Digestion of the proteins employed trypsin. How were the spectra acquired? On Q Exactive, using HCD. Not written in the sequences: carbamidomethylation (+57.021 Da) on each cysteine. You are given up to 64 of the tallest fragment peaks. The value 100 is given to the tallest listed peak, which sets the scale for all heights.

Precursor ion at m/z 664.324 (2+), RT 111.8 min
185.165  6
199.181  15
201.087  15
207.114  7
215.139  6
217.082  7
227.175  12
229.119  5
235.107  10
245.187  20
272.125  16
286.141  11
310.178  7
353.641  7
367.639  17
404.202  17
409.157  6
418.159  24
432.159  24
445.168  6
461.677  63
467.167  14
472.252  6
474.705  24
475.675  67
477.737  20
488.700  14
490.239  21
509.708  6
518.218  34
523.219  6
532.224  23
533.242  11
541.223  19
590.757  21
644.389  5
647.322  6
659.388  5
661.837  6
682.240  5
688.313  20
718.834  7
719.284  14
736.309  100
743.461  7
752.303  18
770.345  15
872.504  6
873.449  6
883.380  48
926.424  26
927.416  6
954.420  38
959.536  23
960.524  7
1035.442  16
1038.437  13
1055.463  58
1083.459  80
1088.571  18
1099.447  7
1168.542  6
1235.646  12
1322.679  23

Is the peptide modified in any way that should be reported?
None to report.

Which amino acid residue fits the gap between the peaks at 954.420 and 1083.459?
The step is 129.039; glutamate (E) has residue mass 129.043 and matches it.

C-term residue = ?
L/I, that is, leucine or isoleucine.

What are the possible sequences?
* RGFEMDFAELL, near certain, 99%

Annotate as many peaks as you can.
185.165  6 ?
199.181  15 ?
201.087  15 ?
207.114  7 ?
215.139  6 ?
217.082  7 ?
227.175  12 y(2)-H2O
229.119  5 ?
235.107  10 ?
245.187  20 y(2)
272.125  16 ?
286.141  11 ?
310.178  7 ?
353.641  7 ?
367.639  17 ?
404.202  17 ?
409.157  6 ?
418.159  24 ?
432.159  24 ?
445.168  6 ?
461.677  63 ?
467.167  14 ?
472.252  6 ?
474.705  24 ?
475.675  67 ?
477.737  20 ?
488.700  14 ?
490.239  21 b(4)
509.708  6 ?
518.218  34 ?
523.219  6 ?
532.224  23 ?
533.242  11 ?
541.223  19 ?
590.757  21 ?
644.389  5 ?
647.322  6 ?
659.388  5 ?
661.837  6 ?
682.240  5 ?
688.313  20 ?
718.834  7 ?
719.284  14 b(6)-NH3
736.309  100 b(6)
743.461  7 ?
752.303  18 ?
770.345  15 ?
872.504  6 ?
873.449  6 ?
883.380  48 b(7)
926.424  26 a(8)
927.416  6 ?
954.420  38 b(8)
959.536  23 ?
960.524  7 ?
1035.442  16 ?
1038.437  13 ?
1055.463  58 a(9)
1083.459  80 b(9)
1088.571  18 ?
1099.447  7 ?
1168.542  6 ?
1235.646  12 ?
1322.679  23 ?